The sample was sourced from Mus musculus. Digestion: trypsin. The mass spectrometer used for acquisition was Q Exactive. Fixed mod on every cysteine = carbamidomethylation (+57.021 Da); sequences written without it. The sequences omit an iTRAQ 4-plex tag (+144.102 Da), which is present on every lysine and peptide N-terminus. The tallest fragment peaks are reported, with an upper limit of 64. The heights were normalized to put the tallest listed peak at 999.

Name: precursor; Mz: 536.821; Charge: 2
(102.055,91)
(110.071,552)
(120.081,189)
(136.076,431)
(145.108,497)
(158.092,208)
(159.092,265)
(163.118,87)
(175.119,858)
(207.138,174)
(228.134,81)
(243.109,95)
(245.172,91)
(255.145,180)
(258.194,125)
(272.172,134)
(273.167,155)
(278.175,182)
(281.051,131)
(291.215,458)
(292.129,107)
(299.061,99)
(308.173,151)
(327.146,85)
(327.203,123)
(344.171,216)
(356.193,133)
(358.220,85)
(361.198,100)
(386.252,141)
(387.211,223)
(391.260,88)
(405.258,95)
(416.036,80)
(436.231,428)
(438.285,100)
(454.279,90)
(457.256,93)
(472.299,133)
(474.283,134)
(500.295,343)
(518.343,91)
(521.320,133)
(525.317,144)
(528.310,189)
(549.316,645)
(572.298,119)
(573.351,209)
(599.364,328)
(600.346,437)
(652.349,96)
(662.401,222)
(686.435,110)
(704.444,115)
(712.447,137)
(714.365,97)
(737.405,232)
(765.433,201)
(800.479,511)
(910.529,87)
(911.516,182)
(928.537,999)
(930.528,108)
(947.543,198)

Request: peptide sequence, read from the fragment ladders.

Precursor m/z 536.821 at 2+ works out to 1071.627 Da neutral mass.

The y ions, taken from the C-terminus, build up from water plus a proton (19.018):
y1 175.119: +156.101 = R
y2 361.198: +186.079 = W
y3 474.283: +113.085 = L/I
y4 573.351: +99.068 = V
y5 686.435: +113.084 = L/I
y6 800.479: +114.044 = N
From the last y ion to the intact peptide (MH+): 272.16 = Q with the terminal +144.10

b ladder (N-terminus first), start = proton (1.007):
b1 273.167: +272.160 = Q with the terminal +144.10
b2 387.211: +114.044 = N
b3 500.295: +113.084 = L/I
b4 599.364: +99.069 = V
b5 712.447: +113.083 = L/I
Spacing between the final b ion and MH+ minus water: 342.18 = tentatively R + W, order unknown

The match is the peptide QNIVLWR. Its calculated mass is 1071.631 Da. These steps cannot tell L from I.

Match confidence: 99%
Fragment matches: whole tag = 145.108, y1-NH3 = 158.092, imm(W) = 159.092, y1 = 175.119, a1 = 245.172, b1 = 273.167, internal-NIV = 327.203, y2-NH3 = 344.171, y2 = 361.198, b2 = 387.211, y3-NH3 = 457.256, a3 = 472.299, y3 = 474.283, b3 = 500.295, prec-NH3 2+ = 528.310, y4 = 573.351, b4 = 599.364, y5 = 686.435, b5 = 712.447, y6 = 800.479